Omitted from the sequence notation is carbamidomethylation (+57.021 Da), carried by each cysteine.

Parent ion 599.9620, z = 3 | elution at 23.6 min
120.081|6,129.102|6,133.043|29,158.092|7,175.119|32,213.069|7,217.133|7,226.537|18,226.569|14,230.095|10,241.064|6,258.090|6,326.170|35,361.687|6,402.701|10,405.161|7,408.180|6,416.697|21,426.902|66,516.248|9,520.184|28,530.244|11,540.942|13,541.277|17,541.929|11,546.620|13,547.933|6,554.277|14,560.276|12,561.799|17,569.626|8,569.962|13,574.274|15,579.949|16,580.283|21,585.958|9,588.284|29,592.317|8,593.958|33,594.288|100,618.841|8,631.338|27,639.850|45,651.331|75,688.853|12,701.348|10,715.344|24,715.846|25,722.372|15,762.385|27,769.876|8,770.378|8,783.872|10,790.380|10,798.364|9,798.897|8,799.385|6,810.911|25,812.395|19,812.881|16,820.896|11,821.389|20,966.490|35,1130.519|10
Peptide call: CPFDRRPFAPGQHGR
ID confidence: confident
Formula: C78H116N28O20S; Error: +0.0 ppm; Bond coverage: 12 of 14; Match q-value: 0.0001; From protein: Small ribosomal subunit protein uS4 (rpsD, H9UD70); Species: Fervidobacterium pennivorans; Precursor neutral mass: 1796.864 Da; Stretches of unproven order: P7-F8, G11-Q12
Matched peaks: y1 175.119, y5 554.277, y6 651.331, y6(2+) 326.170, y7 722.372, y7(2+) 361.687, y9 966.490, y10(2+) 561.799, y11(2+) 639.850, y14(3+) 546.620, b2 258.090, b3 405.161, b4 520.184, b6(2+) 416.697, b9(2+) 574.274, b12(2+) 715.344, b13(2+) 783.872, y1-NH3 158.092, y11-NH3(2+) 631.338, y12-NH3(2+) 688.853, y13-NH3(2+) 762.385, y14-NH3(2+) 810.911, b6-NH3(2+) 408.180, b8-NH3(2+) 530.244, b9-NH3 1130.519, a1 133.043, a2 230.095, p-H2O(3+) 593.958, p-NH3(3+) 594.288, Imm-F 120.081, b12(2+) iso1 715.846

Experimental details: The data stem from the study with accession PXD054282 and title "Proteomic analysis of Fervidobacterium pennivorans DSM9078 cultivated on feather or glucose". The sample under study is from Fervidobacterium pennivorans DSM 9078. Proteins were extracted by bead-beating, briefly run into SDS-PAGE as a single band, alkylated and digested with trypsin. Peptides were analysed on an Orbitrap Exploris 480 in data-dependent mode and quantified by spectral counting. Protease used: trypsin. Spectrometer: Orbitrap Exploris 480.